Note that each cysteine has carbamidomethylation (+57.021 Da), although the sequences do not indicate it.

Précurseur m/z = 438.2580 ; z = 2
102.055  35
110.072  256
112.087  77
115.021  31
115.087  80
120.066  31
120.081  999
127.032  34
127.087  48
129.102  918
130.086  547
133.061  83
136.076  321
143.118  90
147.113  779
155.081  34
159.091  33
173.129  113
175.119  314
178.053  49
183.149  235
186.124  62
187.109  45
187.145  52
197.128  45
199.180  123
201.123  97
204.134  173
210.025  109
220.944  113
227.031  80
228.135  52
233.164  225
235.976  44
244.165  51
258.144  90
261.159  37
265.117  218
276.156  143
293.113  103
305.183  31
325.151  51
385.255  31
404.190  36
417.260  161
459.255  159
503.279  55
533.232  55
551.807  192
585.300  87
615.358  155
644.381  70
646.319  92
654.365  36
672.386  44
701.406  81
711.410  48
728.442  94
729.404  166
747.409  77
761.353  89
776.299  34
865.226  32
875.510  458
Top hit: FLRPGTGK
Conf.: almost certain, 99%
Competing matches: nothing close
Modified residues: none
Formula: C40H66N12O10
Monoisotopic mass: 874.5025 Da
Precursor mass error: -1.2 ppm
Intensity explained: 57%
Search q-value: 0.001
Cleavage: one end was not made by the enzyme
Identified fragments:
120.081 imm. F
129.102 y1-H2O
147.113 y1
130.086 y1-NH3
875.510 parent
233.164 a2
204.134 y2
729.404 b7
417.260 b3
459.255 y5
615.358 y6
728.442 y7
701.406 a7
112.087 imm. R-NH3
186.124 y2-H2O
711.410 y7-NH3
187.109 y2-NH3
672.386 b6
261.159 b2
654.365 b6-H2O
305.183 y3

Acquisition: Digestion: trypsin. Instrument | Orbitrap Fusion. The software merged each recognised isotope cluster into one peak at charge 1.